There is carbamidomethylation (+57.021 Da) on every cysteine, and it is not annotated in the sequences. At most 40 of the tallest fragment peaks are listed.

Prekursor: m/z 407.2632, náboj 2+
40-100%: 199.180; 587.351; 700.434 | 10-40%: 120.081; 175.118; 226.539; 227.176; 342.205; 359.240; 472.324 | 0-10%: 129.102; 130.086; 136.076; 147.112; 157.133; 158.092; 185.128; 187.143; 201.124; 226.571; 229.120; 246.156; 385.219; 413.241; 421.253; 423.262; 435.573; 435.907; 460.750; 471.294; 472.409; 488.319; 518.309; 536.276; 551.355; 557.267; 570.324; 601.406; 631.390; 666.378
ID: ILDILAR
Match confidence: 0.50
Competing matches: LLDLLAR (confidence 0.50)
Observed mass: 812.512 Da
Fragment annotation, taking the likeliest candidate: 175.118 [y1], 246.156 [y2], 359.240 [y3], 472.324 [y4], 587.351 [y5], 700.434 [y6], 227.176 [b2], 342.205 [b3], 158.092 [y1-NH3], 570.324 [y5-NH3], 199.180 [a2], 157.133 [internal-LA-CO], 185.128 [internal-LA], 201.124 [internal-LD-CO], 229.120 [internal-LD], 413.241 [internal-DILA]

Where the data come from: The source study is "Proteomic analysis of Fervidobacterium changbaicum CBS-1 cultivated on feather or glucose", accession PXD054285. Biological source: Fervidobacterium changbaicum. Sample conditions: strain: CBS-1; genome: CP026721. Proteins were subjected to digestion with trypsin. Run on Orbitrap Exploris 480.